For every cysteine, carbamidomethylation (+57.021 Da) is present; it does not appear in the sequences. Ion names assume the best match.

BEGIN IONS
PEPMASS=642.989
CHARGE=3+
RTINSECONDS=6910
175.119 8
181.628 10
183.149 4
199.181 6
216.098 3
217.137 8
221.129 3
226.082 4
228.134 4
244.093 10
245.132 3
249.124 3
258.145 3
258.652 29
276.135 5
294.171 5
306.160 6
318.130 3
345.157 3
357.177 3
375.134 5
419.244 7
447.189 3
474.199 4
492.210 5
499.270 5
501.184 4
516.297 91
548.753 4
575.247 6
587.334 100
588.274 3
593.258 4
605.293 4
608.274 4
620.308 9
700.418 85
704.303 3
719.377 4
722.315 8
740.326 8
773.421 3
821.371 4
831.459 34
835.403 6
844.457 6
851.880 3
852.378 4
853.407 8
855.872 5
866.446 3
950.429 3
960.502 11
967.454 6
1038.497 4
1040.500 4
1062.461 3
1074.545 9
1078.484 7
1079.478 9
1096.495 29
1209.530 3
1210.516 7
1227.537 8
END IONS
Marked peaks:
| m/z | ion |
|---|---|
| 175.119 | y1 +R |
| 306.160 | y2 +M |
| 419.244 | y3 +I |
| 516.297 | y4 +P |
| 258.652 | y4++ |
| 587.334 | y5 +A |
| 294.171 | y5++ |
| 700.418 | y6 +I |
| 831.459 | y7 +M |
| 960.502 | y8 +E |
| 1074.545 | y9 +N |
| 276.135 | b3 +AGF |
| 492.210 | b5 +SE |
| 593.258 | b6 +T |
| 740.326 | b7 +F |
| 853.407 | b8 +L |
| 967.454 | b9 +N |
| 1096.495 | b10 +E |
| 1227.537 | b11 +M |
| 499.270 | y4-NH3 |
| 345.157 | b4-H2O |
| 474.199 | b5-H2O |
| 575.247 | b6-H2O |
| 722.315 | b7-H2O |
| 835.403 | b8-H2O |
| 950.429 | b9-NH3 |
| 1078.484 | b10-H2O |
| 1079.478 | b10-NH3 |
| 1209.530 | b11-H2O |
| 1210.516 | b11-NH3 |
| 216.098 | internal NE-CO |
| 217.137 | internal MI-CO |
| 221.129 | internal TF-CO |
| 226.082 | internal NE-H2O |
| 228.134 | internal LN |
| 244.093 | internal NE |
| 245.132 | internal MI |
| 249.124 | internal TF |
| 318.130 | internal SET |
| 357.177 | internal LNE |
| 375.134 | internal NEM |
Top candidate: AGFSETFLNEMIAPIMR - 0.99
Calculated monoisotopic mass: 1925.9379 Da | Explained intensity: 85% | Backbone bonds with an ion: 13 of 16 | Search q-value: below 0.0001 | Protein: Prenylcysteine oxidase 1 (Pcyox1, G3HXK8) | Protein positions: 206-222 | Observed mass: 1925.945 Da | Stretches of unproven order: A1-F3, S4-E5

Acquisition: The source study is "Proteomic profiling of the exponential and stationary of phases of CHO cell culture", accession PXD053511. Sample source (organism): Cricetulus griseus. Conditions of this sample: strain: CHO-K1GS (non-antibody producing); material: cell pellet; medium: CD FortiCHO with 4 mM L-glutamine; treatment: cycloheximide before harvest; dose: 100 µg/ml for 5 min; time: 96 h (exponential phase). enzyme=trypsin. How were the spectra acquired? On Orbitrap Eclipse, using HCD.